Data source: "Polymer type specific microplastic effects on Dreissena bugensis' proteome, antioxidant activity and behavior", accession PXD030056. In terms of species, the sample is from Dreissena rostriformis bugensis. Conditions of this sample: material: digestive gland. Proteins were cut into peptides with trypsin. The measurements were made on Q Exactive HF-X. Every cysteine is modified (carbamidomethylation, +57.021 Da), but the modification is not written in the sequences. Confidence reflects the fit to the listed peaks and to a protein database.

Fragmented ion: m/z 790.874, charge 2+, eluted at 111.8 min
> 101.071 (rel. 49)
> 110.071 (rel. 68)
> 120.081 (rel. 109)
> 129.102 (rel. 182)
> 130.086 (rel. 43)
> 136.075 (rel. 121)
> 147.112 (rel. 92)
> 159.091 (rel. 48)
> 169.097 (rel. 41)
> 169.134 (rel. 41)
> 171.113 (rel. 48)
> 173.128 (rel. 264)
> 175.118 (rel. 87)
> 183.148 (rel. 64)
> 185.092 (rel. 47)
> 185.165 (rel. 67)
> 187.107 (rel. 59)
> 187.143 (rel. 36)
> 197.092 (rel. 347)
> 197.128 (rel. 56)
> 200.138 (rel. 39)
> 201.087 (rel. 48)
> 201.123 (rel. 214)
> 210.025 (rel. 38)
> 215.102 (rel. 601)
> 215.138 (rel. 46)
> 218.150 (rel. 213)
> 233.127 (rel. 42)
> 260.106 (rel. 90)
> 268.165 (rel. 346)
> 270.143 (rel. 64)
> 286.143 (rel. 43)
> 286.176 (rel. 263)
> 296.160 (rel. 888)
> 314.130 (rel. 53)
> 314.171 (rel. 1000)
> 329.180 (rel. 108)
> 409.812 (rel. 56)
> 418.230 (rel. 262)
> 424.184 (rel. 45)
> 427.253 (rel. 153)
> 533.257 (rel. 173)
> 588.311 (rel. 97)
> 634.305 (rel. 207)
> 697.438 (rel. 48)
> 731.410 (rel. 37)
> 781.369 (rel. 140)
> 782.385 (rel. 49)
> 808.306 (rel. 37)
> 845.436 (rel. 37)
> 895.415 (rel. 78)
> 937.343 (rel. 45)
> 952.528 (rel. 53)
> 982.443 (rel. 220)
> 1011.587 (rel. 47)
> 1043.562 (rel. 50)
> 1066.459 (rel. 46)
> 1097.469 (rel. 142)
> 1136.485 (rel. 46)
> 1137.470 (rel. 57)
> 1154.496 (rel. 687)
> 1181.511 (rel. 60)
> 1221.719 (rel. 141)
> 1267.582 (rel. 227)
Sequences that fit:
* [+42.0106]-ATVLGDSNFTDAEAK - high, 99%
Elemental formula: C67H105N17O27
Intensity explained: 72%
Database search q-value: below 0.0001
Protein match: Annexin (DPMN_157231, A0A9D4EHH8)
Residues: 2-16
Observed mass: 1579.733 Da
Peak assignments: 147.112 -> y1, 218.150 -> y2, 418.230 -> y4, 533.257 -> y5, 634.305 -> y6, 781.369 -> y7, 895.415 -> y8, 982.443 -> y9, 1097.469 -> y10, 1154.496 -> y11, 1267.582 -> y12, 215.102 -> b2, 314.171 -> b3, 427.253 -> b4, 129.102 -> y1-H2O, 130.086 -> y1-NH3, 200.138 -> y2-H2O, 201.123 -> y2-NH3, 329.180 -> y3-H2O, 1136.485 -> y11-H2O, 1137.470 -> y11-NH3, 197.092 -> b2-H2O, 296.160 -> b3-H2O, 187.107 -> a2, 286.176 -> a3, 171.113 -> int LG, 201.087 -> int AE, 120.081 -> imm F